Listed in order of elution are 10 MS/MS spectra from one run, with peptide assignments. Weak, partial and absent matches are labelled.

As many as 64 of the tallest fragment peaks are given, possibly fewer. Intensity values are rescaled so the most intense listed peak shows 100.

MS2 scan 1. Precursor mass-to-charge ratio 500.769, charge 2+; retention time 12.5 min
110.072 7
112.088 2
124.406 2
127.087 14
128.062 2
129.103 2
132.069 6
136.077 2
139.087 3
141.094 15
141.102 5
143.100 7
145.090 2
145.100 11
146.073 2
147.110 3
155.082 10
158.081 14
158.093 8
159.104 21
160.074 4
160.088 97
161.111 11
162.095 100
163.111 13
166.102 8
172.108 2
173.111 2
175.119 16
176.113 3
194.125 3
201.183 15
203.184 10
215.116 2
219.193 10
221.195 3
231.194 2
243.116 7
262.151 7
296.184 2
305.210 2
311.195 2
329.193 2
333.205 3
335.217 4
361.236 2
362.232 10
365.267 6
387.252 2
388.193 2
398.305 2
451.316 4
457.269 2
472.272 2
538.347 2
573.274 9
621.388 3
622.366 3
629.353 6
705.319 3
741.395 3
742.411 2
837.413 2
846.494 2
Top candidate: no peptide assigned

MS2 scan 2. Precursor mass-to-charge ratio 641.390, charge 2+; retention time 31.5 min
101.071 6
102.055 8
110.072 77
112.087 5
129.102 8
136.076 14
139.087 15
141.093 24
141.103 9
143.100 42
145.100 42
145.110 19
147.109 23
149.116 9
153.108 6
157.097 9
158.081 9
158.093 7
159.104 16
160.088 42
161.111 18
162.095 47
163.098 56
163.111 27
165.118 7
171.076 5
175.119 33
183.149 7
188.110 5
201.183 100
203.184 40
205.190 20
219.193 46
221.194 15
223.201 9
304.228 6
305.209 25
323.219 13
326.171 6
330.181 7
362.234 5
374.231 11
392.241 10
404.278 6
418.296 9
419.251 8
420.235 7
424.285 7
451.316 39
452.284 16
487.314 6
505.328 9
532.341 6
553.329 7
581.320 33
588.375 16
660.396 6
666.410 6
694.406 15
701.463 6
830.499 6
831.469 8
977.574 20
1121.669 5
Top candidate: no reliable match

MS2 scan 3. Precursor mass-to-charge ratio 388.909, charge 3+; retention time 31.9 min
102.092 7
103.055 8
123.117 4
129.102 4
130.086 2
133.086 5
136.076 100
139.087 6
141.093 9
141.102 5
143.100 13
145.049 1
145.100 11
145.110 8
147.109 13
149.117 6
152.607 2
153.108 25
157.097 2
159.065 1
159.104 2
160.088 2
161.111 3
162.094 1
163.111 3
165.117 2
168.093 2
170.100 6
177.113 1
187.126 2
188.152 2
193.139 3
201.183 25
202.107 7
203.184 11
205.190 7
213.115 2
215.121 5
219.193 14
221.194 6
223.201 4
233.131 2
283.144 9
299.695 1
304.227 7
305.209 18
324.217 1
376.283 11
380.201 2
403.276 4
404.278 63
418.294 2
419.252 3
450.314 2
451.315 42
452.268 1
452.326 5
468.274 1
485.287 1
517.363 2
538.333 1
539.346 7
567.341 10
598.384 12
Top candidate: none found

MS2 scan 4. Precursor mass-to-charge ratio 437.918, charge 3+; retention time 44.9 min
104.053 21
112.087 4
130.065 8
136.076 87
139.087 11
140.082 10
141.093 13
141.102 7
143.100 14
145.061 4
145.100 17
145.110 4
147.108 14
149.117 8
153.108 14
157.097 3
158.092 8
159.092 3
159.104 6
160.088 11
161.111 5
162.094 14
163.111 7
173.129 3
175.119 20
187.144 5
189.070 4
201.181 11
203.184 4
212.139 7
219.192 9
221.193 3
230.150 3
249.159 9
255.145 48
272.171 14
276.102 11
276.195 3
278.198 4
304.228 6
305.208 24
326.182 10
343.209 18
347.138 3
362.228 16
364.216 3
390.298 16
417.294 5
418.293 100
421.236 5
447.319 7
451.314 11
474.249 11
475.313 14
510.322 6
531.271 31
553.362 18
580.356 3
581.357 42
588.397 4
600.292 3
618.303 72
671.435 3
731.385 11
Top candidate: unassigned

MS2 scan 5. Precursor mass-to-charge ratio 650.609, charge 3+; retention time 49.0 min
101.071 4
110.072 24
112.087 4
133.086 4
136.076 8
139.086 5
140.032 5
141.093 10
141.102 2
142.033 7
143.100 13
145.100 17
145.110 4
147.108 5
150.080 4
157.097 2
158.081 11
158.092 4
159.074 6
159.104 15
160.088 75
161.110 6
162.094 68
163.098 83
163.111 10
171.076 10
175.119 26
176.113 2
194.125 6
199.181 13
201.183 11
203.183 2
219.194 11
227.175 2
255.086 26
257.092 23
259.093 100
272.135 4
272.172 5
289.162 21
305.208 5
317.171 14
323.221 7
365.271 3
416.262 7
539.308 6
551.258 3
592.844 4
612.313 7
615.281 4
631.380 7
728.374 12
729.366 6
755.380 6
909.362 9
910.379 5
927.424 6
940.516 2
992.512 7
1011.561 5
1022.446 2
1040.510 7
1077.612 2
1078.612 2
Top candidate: none found

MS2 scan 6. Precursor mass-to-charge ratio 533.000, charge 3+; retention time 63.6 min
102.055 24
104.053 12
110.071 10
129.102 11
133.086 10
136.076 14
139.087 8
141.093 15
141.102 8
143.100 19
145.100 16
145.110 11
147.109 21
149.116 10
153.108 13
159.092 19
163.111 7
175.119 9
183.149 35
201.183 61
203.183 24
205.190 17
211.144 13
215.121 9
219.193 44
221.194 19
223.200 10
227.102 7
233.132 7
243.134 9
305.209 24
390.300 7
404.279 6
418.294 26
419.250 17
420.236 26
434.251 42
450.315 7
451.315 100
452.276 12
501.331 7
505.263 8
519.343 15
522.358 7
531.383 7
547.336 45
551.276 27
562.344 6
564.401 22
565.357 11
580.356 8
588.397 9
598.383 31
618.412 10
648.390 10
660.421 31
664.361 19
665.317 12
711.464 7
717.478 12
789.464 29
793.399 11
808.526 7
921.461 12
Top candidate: [+304.2054]-ELLEPLFK[+304.2054] (good, 95%)
Marked peaks: 102.055 -> E immonium, 305.209 -> tag ion, 434.251 -> b1, 451.315 -> y1, 519.343 -> a2, 547.336 -> b2, 598.383 -> y2, 660.421 -> b3, 711.464 -> y3, 789.464 -> b4, 808.526 -> y4

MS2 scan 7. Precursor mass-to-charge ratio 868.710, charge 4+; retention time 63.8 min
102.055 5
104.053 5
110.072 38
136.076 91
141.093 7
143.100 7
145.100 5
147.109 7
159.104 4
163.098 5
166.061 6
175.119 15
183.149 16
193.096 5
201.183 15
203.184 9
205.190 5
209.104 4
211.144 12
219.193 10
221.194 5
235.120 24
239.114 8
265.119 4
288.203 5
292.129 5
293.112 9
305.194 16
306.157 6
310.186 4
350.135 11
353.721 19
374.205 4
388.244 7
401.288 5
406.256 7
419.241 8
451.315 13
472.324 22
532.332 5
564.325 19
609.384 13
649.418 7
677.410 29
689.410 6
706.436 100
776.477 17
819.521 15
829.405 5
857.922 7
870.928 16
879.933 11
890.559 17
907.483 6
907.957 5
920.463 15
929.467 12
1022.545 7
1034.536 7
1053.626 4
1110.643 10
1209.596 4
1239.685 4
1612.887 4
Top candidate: not identified

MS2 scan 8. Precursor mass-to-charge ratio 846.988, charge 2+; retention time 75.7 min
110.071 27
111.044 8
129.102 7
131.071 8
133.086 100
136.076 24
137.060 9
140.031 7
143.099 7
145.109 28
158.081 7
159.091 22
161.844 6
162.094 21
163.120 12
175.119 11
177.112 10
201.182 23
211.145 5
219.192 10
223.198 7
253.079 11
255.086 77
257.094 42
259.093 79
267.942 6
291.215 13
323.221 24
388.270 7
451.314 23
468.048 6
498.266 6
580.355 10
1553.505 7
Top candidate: no confident match

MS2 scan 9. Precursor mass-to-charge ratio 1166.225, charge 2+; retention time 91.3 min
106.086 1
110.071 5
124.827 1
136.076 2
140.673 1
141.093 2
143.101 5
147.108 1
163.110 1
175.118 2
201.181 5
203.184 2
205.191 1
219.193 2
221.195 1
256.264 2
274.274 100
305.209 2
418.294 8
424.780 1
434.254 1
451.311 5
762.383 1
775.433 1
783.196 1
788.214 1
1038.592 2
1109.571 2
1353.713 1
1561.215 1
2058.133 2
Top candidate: unknown

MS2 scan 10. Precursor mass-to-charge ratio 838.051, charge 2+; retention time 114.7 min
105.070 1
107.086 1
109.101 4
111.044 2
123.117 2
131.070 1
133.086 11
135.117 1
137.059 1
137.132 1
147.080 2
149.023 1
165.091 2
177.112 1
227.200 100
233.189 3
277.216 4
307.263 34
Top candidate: no peptide assigned

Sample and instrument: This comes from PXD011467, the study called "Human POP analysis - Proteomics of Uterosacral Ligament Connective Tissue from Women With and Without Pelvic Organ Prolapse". The sample was obtained from Homo sapiens. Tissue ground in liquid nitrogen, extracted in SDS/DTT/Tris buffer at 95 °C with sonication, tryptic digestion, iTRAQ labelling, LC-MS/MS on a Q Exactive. The sample: material: uterosacral ligament connective tissue. Digestion protease: trypsin. What were the spectra measured on? Q Exactive.